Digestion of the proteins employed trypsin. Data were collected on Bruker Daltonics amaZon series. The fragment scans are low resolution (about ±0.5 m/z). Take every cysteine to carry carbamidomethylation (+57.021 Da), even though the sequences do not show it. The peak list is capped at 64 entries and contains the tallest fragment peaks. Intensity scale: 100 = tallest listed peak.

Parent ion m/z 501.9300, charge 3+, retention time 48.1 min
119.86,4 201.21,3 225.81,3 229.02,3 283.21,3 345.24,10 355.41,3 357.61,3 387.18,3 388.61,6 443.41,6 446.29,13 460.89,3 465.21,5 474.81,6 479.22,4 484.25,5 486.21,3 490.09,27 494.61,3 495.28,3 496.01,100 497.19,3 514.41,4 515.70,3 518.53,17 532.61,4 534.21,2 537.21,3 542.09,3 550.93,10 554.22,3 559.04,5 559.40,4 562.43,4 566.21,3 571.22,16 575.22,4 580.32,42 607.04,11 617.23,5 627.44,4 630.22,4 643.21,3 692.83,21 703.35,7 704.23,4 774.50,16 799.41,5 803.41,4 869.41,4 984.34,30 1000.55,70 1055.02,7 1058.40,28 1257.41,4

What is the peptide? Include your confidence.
{"RLDELSSQETPKT": 0.99}

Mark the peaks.
580.32 b10^2+, 1058.40 b9, 692.83 b12^2+, 571.22 b10-18^2+, 446.29 y4, 345.24 y3, 703.35 y6, 465.21 b8^2+, 575.22 y5, 627.44 b5, 704.23 y6 isotope, 357.61 b6^2+, 486.21 a4

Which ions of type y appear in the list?
y3, y4, y5 and y6.